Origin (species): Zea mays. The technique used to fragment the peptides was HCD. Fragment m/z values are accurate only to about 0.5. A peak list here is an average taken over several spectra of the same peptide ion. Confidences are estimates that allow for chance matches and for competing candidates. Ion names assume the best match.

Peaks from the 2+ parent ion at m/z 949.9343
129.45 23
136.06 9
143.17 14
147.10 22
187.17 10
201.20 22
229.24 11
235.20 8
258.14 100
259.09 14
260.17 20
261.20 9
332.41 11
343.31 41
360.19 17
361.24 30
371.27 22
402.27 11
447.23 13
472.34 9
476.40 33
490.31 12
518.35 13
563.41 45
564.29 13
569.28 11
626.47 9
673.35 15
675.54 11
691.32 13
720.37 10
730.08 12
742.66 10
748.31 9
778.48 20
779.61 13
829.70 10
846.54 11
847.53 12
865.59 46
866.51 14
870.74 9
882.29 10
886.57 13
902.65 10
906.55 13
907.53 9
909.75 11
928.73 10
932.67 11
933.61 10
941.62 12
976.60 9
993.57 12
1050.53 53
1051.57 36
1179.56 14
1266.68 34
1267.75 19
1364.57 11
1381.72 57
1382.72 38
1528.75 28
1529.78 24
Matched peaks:
y1	147.10
y2	260.17
y3	361.24
y4	476.40
y5	563.41
y7	778.48
y8	865.59
y9	993.57
y10	1050.53
y11	1179.56
y12	1266.68
y13	1381.72
y14	1528.75
b2	143.17
b3	258.14
b4	371.27
b5	518.35
b7	720.37
b9	906.55
y6-H2O	673.35
y8-H2O	847.53
a5	490.31
a4 or y3-H2O	343.31
y6 or y13^2	691.32
y5 isotope	564.29
y8 isotope	866.51
b9 isotope	907.53
y10 isotope	1051.57
y12 isotope	1267.75
y13 isotope	1382.72
y14 isotope	1529.78
Candidates, best first:
1. AADLFDSEGQSSQSN[+0.9840]TIK [99%]
Explained intensity: 69% | Bond coverage: 15 of 17 | Residues whose order the peaks leave open: S12-Q13